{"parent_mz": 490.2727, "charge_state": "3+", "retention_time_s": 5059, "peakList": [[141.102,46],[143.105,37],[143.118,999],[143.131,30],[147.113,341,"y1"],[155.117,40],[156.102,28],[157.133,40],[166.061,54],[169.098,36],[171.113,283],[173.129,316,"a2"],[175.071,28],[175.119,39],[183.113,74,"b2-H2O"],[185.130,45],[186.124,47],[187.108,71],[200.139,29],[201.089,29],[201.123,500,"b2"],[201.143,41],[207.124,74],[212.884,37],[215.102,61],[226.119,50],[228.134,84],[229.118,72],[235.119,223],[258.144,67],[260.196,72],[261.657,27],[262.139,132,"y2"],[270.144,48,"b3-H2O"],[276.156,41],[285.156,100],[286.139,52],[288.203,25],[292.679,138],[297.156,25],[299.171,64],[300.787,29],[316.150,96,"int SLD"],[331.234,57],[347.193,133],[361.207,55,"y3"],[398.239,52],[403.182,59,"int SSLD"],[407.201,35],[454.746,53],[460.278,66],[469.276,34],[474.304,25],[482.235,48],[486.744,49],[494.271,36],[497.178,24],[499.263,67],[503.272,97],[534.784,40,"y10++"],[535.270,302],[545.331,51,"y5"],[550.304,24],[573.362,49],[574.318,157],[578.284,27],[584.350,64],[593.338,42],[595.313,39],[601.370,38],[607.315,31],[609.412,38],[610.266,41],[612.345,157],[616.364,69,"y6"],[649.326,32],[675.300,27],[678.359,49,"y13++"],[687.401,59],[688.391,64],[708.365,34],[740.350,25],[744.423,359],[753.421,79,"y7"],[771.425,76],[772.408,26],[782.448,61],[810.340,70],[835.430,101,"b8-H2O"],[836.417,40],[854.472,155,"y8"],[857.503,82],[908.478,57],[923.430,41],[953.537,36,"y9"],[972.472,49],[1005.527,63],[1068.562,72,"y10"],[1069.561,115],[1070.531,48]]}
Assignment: LSSLDVTHAALVDK
Match confidence: firm, 99%
Other possibilities: none close
PTMs: none; Molecular formula: C64H109N17O22; Error: +2.0 ppm; Cleavages seen: 11 of 13; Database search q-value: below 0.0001; From protein: Glycine N-acyltransferase-like protein (Glyatl1, B1H250); Taxon: Rattus norvegicus; Observed mass: 1467.796 Da; Order taken from the database: S3-L4, A10-L11
Further peaks fit a co-eluting peptide: AVDIPHM(+15.99)DIEALK, 3+, precursor 489.92. Ions: b2 171.113, y2 260.196, b3 286.139, y3 331.234, y4 460.278, y5 573.362, y8 972.472

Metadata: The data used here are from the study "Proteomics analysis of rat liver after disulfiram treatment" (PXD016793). Species sampled: Rattus norvegicus. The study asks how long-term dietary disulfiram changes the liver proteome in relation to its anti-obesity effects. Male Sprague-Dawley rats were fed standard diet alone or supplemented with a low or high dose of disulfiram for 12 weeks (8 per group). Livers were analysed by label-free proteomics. Experimental condition: strain: Sprague-Dawley; material: liver; treatment: disulfiram; dose: 100 mg/kg body weight; medium: standard diet; time: 12 weeks. Digestion protease: trypsin. Which instrument and fragmentation? Q Exactive and HCD.